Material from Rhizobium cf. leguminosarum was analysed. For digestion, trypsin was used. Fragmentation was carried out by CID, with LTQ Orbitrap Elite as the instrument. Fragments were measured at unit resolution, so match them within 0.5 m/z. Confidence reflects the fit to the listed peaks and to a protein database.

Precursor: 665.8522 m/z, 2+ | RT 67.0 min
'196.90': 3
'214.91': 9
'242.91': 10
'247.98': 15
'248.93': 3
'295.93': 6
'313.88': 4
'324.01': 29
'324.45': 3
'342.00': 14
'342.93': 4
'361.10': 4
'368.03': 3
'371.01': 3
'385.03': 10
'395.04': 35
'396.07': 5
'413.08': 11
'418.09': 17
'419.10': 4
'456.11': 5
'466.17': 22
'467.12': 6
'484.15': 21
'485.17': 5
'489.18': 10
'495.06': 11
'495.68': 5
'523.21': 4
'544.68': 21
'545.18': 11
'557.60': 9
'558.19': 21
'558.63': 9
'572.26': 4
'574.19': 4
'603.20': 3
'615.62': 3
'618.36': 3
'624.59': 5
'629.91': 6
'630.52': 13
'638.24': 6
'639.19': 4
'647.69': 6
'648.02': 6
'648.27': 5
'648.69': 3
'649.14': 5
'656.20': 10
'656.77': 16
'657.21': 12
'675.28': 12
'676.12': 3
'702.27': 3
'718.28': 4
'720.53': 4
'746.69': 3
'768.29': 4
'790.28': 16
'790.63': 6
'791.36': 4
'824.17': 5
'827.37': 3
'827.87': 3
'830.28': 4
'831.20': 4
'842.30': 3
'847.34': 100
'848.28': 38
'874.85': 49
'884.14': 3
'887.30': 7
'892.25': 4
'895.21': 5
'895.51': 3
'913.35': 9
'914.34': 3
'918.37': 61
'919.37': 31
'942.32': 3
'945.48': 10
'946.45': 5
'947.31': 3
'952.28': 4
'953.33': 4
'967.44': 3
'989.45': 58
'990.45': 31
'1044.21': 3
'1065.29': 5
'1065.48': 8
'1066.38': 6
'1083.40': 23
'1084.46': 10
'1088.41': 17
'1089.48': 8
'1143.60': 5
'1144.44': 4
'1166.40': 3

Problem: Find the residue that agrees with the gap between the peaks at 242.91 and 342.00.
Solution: Gap 99.09: valine (V), residue mass 99.07.

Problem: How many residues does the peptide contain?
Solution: Length: 13 residues.

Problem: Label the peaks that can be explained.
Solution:
a2 214.91
b2 242.91
y2 247.98
b3-18 324.01
b3 342.00
y3 361.10
a4 385.03
b4-18 395.04
b4-18 isotope 396.07
b4 413.08
y4 418.09
y4 isotope 419.10
a5 456.11
b5-18 466.17
b5-18 isotope 467.12
b5 484.15
b5 isotope 485.17
y5 489.18
y10^2+ 495.06
b6-18 523.21
y11^2+ 544.68
b7-18 638.24
b7 656.20
prec-18^2+ 656.77
y6 675.28
y6 isotope 676.12
y7 790.28
y8-17 830.28
b8 842.30
y8 847.34
y8 isotope 848.28
b9 913.35
b9 isotope 914.34
y9 918.37
y9 isotope 919.37
a10 942.32
b10-18 952.28
y10 989.45
y10 isotope 990.45
b11-18 1065.48
b11-18 isotope 1066.38
b11 1083.40
b11 isotope 1084.46
y11 1088.41
y11 isotope 1089.48
b12-18 1166.40

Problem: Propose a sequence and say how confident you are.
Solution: ELVAAGDWAGITK
Match confidence: 0.99

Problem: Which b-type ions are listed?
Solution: b2, b3, b4, b5, b7, b8, b9 and b11.

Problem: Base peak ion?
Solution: m/z 847.34 = y8; the last 8 residues (GDWAGITK), charge 1+.

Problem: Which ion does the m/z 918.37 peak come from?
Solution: The ion y9 gives the peak at m/z 918.37; it corresponds to the last 9 residues (AGDWAGITK), charge 1+.

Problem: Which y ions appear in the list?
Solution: y2, y3, y4, y5, y6, y7, y8, y9, y10 and y11.